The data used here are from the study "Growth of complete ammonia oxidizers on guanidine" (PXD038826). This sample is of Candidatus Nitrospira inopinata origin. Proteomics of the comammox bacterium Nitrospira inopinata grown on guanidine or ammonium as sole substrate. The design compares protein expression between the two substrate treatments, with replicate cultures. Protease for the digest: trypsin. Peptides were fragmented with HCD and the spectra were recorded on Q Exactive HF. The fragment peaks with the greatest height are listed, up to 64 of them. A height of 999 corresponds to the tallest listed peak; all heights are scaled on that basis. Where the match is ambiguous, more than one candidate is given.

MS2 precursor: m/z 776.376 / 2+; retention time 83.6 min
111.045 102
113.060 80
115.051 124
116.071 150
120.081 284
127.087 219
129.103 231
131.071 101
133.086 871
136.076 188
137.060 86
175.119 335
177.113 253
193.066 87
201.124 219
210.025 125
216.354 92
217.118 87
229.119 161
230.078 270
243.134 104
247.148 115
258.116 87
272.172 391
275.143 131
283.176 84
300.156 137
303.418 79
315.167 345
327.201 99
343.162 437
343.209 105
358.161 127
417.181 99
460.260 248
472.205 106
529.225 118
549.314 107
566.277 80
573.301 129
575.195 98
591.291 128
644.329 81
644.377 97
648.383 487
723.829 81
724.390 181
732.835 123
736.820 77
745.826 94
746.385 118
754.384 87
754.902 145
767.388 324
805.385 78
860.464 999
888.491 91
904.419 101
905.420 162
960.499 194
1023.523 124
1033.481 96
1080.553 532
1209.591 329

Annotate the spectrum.
175.12 → y1
549.31 → y5
648.38 → y6
860.46 → y8
1023.52 → y9
1080.55 → y10
1209.59 → y11
115.05 → b1
230.08 → b2
343.16 → b3
472.21 → b4
529.23 → b5
746.39 → y7-NH3
315.17 → a3
201.12 → internal DI-CO
229.12 → internal DI
243.13 → internal IE
300.16 → internal IEG
327.20 → internal VGGL
358.16 → internal DIE
120.08 → immonium F
136.08 → immonium Y

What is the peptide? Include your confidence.
  (carb)-ADIEGYPDVGGLFR: fairly confident

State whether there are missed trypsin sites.
Count: 0.

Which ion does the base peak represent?
The ion y8 gives the peak at m/z 860.464; it corresponds to the last 8 residues (PDVGGLFR), charge 1+.

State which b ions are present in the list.
b1, b2, b3, b4 and b5.

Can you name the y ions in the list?
y1, y5, y6, y8, y9, y10 and y11.